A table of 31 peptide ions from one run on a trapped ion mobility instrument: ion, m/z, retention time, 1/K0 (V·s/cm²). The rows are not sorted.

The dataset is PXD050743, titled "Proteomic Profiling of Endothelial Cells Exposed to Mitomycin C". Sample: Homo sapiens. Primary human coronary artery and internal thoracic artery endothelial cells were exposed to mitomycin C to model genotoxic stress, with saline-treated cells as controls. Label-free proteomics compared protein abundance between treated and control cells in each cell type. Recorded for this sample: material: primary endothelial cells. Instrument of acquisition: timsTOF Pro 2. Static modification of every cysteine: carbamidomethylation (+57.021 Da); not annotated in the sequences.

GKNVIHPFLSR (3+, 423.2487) RT 17.3 min; 1/K0 = 0.773
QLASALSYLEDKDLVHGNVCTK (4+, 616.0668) RT 41.9 min; 1/K0 = 0.893
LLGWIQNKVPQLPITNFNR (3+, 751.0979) RT 56.0 min; 1/K0 = 0.908
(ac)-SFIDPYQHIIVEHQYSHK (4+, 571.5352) RT 40.3 min; 1/K0 = 0.787
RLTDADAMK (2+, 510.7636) RT 8.5 min; 1/K0 = 0.883
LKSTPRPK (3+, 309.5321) RT 5.2 min; 1/K0 = 0.696
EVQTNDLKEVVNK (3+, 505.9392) RT 16.5 min; 1/K0 = 0.803
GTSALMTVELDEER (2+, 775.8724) RT 33.7 min; 1/K0 = 1.030
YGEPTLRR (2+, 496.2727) RT 9.4 min; 1/K0 = 0.835
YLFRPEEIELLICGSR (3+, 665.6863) RT 58.1 min; 1/K0 = 0.940
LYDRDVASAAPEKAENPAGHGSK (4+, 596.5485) RT 11.2 min; 1/K0 = 0.894
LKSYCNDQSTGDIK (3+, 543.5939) RT 9.0 min; 1/K0 = 0.772
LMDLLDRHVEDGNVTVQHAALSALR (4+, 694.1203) RT 43.6 min; 1/K0 = 0.986
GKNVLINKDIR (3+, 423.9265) RT 11.2 min; 1/K0 = 0.751
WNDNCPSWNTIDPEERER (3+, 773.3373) RT 29.2 min; 1/K0 = 0.882
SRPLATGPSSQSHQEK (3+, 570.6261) RT 6.1 min; 1/K0 = 0.896
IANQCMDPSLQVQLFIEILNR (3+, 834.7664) RT 63.0 min; 1/K0 = 1.043
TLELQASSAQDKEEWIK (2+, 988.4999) RT 29.1 min; 1/K0 = 1.202
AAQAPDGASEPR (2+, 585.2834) RT 7.1 min; 1/K0 = 0.901
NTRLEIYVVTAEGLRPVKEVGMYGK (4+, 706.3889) RT 45.0 min; 1/K0 = 0.934
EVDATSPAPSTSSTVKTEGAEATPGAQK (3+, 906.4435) RT 14.1 min; 1/K0 = 1.011
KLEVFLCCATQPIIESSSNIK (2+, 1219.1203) RT 48.1 min; 1/K0 = 1.302
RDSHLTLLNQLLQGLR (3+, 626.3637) RT 57.3 min; 1/K0 = 0.851
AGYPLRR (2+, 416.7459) RT 8.2 min; 1/K0 = 0.783
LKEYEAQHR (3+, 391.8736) RT 5.8 min; 1/K0 = 0.718
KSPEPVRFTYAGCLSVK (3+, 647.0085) RT 27.5 min; 1/K0 = 0.918
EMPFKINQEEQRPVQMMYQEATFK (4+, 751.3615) RT 44.0 min; 1/K0 = 0.951
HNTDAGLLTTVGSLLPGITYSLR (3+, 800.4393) RT 61.6 min; 1/K0 = 1.055
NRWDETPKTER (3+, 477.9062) RT 8.0 min; 1/K0 = 0.808
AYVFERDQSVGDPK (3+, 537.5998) RT 16.8 min; 1/K0 = 0.833
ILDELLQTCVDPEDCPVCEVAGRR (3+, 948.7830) RT 47.2 min; 1/K0 = 1.003